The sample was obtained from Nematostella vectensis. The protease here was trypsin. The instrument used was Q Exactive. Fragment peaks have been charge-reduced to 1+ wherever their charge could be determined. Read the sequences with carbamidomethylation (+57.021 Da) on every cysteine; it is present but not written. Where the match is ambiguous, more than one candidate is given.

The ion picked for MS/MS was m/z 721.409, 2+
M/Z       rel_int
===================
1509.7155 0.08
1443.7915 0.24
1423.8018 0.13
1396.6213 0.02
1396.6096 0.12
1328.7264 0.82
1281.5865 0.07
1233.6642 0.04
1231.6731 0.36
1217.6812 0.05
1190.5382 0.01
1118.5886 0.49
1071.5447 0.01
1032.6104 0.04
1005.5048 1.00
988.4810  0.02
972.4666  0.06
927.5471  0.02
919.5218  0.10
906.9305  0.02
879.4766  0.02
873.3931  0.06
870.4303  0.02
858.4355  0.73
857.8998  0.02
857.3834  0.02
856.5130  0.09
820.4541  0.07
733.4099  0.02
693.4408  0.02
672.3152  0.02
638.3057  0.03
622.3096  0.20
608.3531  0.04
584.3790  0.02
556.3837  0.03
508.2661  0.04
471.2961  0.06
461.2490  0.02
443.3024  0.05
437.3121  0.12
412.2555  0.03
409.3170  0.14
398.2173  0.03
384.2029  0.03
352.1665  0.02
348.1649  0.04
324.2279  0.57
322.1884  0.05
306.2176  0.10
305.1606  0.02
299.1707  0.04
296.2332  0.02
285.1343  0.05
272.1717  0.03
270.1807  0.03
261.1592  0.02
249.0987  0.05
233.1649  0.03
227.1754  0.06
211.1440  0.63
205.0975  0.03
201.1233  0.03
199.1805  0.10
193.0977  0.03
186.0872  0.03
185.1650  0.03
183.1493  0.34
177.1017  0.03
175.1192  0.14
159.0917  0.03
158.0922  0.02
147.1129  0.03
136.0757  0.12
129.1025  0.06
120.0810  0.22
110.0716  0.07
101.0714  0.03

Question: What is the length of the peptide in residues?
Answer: Number of residues: 11.

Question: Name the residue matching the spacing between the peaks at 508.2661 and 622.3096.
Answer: Observed 114.0435, residue mass 114.0429, matched to asparagine (N).

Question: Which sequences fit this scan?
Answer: LPLIFHVNWFR
How sure: 0.99

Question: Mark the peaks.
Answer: 1005.50 y7, 1328.73 y10, 858.44 y6, 211.14 b2, 324.23 b3, 1118.59 y8, 1231.67 y9, 183.15 a2, 120.08 F immonium, 622.31 y4, 175.12 y1, 409.32 a4, 437.31 b4, 199.18 internal LI-CO, 306.22 b3-H2O, 110.07 H immonium, 471.30 internal PLIF, 227.18 internal LI, 285.13 internal FH, 322.19 y2, 608.35 internal PLIFH, 508.27 y3, 556.38 a5, 398.22 internal IFH, 233.16 internal IF-CO, 384.20 internal FHV, 159.09 W immonium, 584.38 b5, 296.23 a3, 261.16 internal IF, 158.09 y1-NH3, 988.48 y7-NH3, 305.16 y2-NH3

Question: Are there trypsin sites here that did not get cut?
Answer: None were missed.

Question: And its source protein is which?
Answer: phosphoenolpyruvate carboxykinase (GTP) (NEMVEDRAFT_v1g166171, A7S417), residues 508 to 518 (not unique: other genes encoding it, 1).

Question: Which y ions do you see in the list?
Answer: y1, y2, y3, y4, y6, y7, y8, y9 and y10.

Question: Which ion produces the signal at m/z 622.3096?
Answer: m/z 622.3096 corresponds to y4, i.e. the last 4 residues (NWFR), charge 1+.